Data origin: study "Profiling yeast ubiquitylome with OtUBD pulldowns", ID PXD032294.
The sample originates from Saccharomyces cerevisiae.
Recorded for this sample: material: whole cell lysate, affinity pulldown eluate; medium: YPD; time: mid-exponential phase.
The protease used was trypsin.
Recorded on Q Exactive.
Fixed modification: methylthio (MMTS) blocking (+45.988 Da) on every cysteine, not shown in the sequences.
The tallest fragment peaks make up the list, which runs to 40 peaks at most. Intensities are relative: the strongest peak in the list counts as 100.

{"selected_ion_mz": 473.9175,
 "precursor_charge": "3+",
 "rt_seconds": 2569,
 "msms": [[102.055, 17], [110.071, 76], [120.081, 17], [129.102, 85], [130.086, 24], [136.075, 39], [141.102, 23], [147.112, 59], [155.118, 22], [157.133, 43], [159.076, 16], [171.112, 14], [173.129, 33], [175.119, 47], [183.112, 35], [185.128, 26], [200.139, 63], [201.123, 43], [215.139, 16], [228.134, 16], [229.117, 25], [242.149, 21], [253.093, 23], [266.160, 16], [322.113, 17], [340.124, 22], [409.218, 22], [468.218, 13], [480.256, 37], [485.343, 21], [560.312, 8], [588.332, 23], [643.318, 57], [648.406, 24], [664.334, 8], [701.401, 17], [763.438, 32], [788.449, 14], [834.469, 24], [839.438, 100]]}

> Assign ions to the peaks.
175.119 = y1 +R, 409.218 = y3 +AY, 480.256 = y4 +A, 643.318 = y5 +Y, 839.438 = y7 +PV, 201.123 = b2 +IS, 183.112 = b2-H2O, 173.129 = a2, 322.113 = internal-SDH-H2O, 340.124 = internal-SDH, 468.218 = internal-SDHK, 110.071 = Imm-H, 136.075 = Imm-Y

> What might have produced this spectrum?
ISDHKPVYAAYR
How sure: confident
Competing matches: nothing close

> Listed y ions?
y1, y3, y4, y5 and y7.